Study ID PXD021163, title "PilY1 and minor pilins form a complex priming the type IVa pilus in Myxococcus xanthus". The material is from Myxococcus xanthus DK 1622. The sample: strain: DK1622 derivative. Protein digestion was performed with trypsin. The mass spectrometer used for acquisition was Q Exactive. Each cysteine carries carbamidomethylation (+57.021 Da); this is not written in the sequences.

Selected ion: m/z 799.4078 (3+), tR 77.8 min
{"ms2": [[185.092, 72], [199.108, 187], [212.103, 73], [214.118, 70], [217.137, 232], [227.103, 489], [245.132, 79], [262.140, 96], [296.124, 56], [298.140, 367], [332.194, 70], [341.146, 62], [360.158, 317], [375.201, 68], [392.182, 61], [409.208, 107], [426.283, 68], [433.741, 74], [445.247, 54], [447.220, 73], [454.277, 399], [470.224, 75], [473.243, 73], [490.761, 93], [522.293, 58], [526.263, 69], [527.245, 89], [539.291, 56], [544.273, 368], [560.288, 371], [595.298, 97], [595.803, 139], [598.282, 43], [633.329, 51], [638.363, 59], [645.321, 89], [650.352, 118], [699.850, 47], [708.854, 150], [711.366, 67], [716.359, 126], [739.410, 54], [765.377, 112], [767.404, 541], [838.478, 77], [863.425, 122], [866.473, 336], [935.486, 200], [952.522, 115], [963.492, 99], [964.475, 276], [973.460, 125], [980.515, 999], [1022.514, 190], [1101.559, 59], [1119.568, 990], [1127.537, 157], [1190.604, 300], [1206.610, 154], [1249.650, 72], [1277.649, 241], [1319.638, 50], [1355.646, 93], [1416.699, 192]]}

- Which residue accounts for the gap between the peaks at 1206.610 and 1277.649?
  The spacing comes out at 71.039. That corresponds to alanine (A), residue mass 71.037.

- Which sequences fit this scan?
  1. RSPLPSEVNPEAPSGLDQLFDK (99%)

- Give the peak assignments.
  980.515 [b9]; 1119.568 [y10]; 767.404 [b7]; 227.103 [internal PE]; 454.277 [b4]; 560.288 [y10++]; 298.140 [internal PEA]; 866.473 [b8]; 1190.604 [y11]; 1277.649 [b12]; 935.486 [y8]; 1416.699 [y13]; 1022.514 [y9]; 199.108 [internal PE-CO]; 1206.610 [b11]; 708.854 [y13++]; 595.803 [y11++]; 650.352 [y5]; 952.522 [a9]; 765.377 [y6]; 409.208 [y3]; 963.492 [b9-NH3]; 595.298 [b11-NH3++]; 262.140 [y2]; 490.761 [b9++]; 527.245 [internal PSEVN]; 838.478 [a8]; 470.224 [internal PSGLD]; 433.741 [b8++]; 212.103 [internal NP]; 1249.650 [a12]; 185.092 [internal SP]; 214.118 [internal VN]; 426.283 [a4]; 375.201 [b7-H2O++]; 341.146 [internal NPE]; 392.182 [y3-NH3]; 638.363 [b6]; 1101.559 [y10-H2O]; 522.293 [y4]; 539.291 [b10++]; 739.410 [a7]; 633.329 [y5-NH3]; 1319.638 [y12]; 699.850 [y13-H2O++]; 598.282 [internal PSGLDQ]

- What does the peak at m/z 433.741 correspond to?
  Ion: b8++. m/z: 433.741. Corresponds to the first 8 residues (RSPLPSEV), charge 2+.

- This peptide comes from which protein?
  Serine-threonine protein kinase (MXAN_1088, Q1DDC5), residues 451 to 472.